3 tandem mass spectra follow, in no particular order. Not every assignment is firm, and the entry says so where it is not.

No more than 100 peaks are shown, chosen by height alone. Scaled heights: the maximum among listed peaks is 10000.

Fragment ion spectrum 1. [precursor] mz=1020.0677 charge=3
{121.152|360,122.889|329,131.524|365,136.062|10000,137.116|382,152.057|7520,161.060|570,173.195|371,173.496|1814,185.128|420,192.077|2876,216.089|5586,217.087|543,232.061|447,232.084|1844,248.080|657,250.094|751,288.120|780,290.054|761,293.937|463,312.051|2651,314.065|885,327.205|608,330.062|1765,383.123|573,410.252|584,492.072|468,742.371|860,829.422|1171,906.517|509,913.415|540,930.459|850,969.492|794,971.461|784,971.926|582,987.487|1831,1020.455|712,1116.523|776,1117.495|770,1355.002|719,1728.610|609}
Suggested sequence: no confident match

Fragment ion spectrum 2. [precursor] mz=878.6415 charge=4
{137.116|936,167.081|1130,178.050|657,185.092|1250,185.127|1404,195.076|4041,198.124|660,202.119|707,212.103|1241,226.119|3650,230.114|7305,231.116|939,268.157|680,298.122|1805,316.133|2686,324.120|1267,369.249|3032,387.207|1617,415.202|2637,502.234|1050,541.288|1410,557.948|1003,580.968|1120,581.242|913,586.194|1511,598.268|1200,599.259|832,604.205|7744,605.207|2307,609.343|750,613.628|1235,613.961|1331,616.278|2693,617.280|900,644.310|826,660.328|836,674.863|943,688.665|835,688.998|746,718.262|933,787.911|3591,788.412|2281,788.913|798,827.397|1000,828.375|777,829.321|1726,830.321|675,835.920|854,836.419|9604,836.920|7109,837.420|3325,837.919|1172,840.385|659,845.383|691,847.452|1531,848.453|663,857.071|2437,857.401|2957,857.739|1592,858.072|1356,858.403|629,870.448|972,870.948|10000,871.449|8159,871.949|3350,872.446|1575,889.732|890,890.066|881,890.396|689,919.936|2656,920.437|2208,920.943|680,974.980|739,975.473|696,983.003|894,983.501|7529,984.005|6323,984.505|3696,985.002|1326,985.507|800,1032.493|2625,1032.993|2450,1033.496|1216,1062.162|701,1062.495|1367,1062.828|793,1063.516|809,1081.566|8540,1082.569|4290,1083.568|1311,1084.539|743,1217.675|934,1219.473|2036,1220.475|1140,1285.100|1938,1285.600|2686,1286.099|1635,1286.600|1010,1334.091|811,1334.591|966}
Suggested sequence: TQPSMVSNPGSC(+57.02)SDPQPS(+79.97)PEMK(+8.01)PHSYLDAIR(+10.01)
Confidence in the match: 99%
Close rivals: none found
Assigned peaks: 185.127 is y1 | 369.249 is y3 | 847.452 is y7 | 1081.566 is y9 | 541.288 is y9++ | 1217.675 is y10 | 609.343 is y10++ | 674.863 is y11++ | 787.911 is y13++ | 919.936 is y15++ | 613.628 is y15+++ | 1032.493 is y17++ | 688.665 is y17+++ | 1334.091 is y23++ | 889.732 is y23+++ | 230.114 is b2 | 644.310 is b6 | 845.383 is b8 | 870.948 is y15-H3PO4++ | 983.501 is y17-H3PO4++ | 1084.539 is y19-H3PO4++ | 1285.100 is y23-H3PO4++ | 212.103 is b2-H2O | 202.119 is a2 | 167.081 is int. PS-H2O | 185.092 is int. PS | 198.124 is int. QP-CO | 226.119 is int. QP | 231.116 is int. MV | 268.157 is int. MK(+8.01) | 298.122 is int. PSM-H2O | 316.133 is int. PSM | 415.202 is int. PSMV | 502.234 is int. PSMVS | 604.205 is int. PGSC(+57.02)SD | 616.278 is int. PSMVSN | 605.207 is int. PGSC(+57.02)SD isotope | 613.961 is y15+++ isotope | 617.280 is int. PSMVSN isotope | 688.998 is y17+++ isotope | 788.412 is y13++ isotope | 788.913 is y13++ 2nd isotope | 848.453 is y7 isotope | 871.449 is y15-H3PO4++ isotope | 871.949 is y15-H3PO4++ 2nd isotope | 872.446 is y15-H3PO4++ 3rd isotope | 890.066 is y23+++ isotope | 890.396 is y23+++ 2nd isotope | 920.437 is y15++ isotope | 920.943 is y15++ 2nd isotope | 984.005 is y17-H3PO4++ isotope | 984.505 is y17-H3PO4++ 2nd isotope | 985.002 is y17-H3PO4++ 3rd isotope | 1032.993 is y17++ isotope | 1033.496 is y17++ 2nd isotope | 1082.569 is y9 isotope | 1083.568 is y9 2nd isotope | 1285.600 is y23-H3PO4++ isotope | 1286.099 is y23-H3PO4++ 2nd isotope | 1286.600 is y23-H3PO4++ 3rd isotope | 1334.591 is y23++ isotope

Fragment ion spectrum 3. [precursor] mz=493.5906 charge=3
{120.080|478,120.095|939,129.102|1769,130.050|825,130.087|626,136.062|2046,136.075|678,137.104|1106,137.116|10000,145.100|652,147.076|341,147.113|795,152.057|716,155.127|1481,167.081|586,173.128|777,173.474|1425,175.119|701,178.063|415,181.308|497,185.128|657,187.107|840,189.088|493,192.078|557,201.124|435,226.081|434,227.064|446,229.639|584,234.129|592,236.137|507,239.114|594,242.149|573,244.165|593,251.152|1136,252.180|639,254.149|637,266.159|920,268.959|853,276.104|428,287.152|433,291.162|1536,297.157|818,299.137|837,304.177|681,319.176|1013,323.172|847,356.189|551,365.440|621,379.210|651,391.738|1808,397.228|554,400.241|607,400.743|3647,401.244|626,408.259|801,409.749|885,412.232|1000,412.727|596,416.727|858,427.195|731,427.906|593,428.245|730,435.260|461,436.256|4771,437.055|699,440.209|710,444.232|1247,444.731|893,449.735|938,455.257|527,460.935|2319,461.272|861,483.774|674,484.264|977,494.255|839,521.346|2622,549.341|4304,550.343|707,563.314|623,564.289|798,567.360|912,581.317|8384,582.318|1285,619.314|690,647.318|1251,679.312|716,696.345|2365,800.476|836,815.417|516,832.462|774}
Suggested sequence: R(+10.01)SS(+79.97)IIK(+8.01)DPSNQK(+8.01)
Confidence in the match: 80%
Close rivals: R(+10.01)S(+79.97)SIIK(+8.01)DPSNQK(+8.01) (20%)
Assigned peaks under the best match: 155.127 is y1 | 397.228 is y3 | 484.264 is y4 | 581.317 is y5 | 291.162 is y5++ | 696.345 is y6 | 832.462 is y7 | 416.727 is y7++ | 254.149 is b2 | 647.318 is b5 | 449.735 is b7++ | 137.116 is y1-H2O | 266.159 is y2-NH3 | 234.129 is y4-NH3++ | 563.314 is y5-H2O | 564.289 is y5-NH3 | 679.312 is y6-NH3 | 815.417 is y7-NH3 | 236.137 is b2-H2O | 323.172 is b3-H3PO4 | 436.256 is b4-H3PO4 | 549.341 is b5-H3PO4 | 800.476 is b7-H3PO4 | 400.743 is b7-H3PO4++ | 619.314 is a5 | 460.935 is prec-H3PO4+++ | 299.137 is int. PSN | 427.195 is int. PSNQ | 401.244 is b7-H3PO4++ isotope | 461.272 is prec-H3PO4+++ isotope | 550.343 is b5-H3PO4 isotope | 582.318 is y5 isotope

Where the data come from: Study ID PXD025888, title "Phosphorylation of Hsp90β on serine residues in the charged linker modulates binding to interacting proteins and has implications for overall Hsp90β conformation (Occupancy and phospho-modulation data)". Taxon: Homo sapiens. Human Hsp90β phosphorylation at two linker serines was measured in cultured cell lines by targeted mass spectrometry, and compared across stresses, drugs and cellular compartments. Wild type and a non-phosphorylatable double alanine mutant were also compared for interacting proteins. Spectra were acquired on Orbitrap Fusion.